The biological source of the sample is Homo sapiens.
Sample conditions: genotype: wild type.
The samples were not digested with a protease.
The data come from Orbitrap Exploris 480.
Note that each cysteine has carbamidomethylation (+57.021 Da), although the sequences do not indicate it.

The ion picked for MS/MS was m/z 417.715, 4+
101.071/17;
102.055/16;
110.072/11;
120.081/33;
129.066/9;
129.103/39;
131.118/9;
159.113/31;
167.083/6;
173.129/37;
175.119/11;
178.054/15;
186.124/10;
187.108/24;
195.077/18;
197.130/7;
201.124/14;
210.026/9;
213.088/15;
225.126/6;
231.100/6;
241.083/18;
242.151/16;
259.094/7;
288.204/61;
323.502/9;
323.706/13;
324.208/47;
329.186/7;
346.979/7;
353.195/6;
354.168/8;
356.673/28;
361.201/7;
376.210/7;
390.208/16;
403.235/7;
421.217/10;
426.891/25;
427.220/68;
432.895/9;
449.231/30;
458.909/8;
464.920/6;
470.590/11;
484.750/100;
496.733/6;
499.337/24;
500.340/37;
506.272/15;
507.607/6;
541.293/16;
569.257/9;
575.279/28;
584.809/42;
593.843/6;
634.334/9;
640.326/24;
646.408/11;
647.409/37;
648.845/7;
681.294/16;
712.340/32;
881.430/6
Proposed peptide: EELQSLAGKHGDDLR
P(correct): 0.99
Elemental formula: C69H114N22O26; Matched intensity: 52%; Bonds covered: 11 of 14; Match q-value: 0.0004; Neutral mass: 1666.831 Da
Identified fragments: imm. Q at 101.071; a1 at 102.055; imm. H at 110.072; int AG at 129.066; int SL-CO at 173.129; y1 at 175.119; int GK at 186.124; int SL at 201.124; a2 at 231.100; b2-H2O at 241.083; int LQ at 242.151; b2 at 259.094; y2 at 288.204; y9^3 at 323.502; y13^4 at 353.195; b3-H2O at 354.168; y6^2 at 356.673; y10^3 at 361.201; y11^3 at 390.208; y3 at 403.235; y12^3 at 432.895; y8^2 at 449.231; y13^3 at 470.590; y9^2 at 484.750; y10^2 at 541.293; b5-H2O at 569.257; y5 at 575.279; y11^2 at 584.809; y12-NH3^2 at 640.326; y12^2 at 648.845; y6 at 712.340